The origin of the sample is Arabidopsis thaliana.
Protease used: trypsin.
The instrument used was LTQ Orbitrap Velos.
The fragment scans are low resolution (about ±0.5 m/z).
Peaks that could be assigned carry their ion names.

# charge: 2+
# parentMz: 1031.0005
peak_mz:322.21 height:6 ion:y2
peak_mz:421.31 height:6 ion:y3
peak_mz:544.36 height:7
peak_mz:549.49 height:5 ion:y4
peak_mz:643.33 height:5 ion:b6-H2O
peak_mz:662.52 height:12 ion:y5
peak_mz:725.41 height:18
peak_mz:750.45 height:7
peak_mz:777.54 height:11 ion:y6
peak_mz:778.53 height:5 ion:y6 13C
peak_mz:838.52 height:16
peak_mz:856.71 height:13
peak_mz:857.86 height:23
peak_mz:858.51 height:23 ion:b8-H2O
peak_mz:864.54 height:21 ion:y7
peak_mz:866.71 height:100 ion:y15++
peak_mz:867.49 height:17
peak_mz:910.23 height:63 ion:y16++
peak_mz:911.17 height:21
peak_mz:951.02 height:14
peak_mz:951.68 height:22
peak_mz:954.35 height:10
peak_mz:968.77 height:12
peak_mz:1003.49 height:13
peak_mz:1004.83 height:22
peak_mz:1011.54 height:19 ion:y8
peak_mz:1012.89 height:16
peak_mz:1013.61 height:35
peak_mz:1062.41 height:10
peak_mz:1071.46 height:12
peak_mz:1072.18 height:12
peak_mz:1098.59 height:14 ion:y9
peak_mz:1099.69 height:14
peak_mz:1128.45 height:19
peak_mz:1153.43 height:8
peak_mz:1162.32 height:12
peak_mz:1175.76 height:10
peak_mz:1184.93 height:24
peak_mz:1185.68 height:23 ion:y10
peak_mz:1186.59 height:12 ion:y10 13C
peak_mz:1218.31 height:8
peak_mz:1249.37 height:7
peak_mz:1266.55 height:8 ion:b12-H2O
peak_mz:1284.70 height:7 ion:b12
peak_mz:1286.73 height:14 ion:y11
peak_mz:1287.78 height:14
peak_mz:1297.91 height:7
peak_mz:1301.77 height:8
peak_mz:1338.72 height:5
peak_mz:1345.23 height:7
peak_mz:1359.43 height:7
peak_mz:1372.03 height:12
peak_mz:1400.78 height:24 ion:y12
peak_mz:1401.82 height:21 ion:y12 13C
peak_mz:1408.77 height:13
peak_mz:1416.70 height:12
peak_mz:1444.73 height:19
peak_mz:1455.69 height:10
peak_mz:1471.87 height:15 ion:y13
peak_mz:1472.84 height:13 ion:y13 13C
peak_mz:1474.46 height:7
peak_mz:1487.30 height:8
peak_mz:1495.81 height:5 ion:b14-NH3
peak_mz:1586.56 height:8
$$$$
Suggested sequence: ELSPYANTSSFSDLQVFR
Confidence: 99%
Also possible: none
PTMs: none | Chemical formula: C92H137N23O31 | Calculated mass: 2059.9851 Da | Residues whose order the peaks leave open: E1-L2, P4-Y5, F17-R18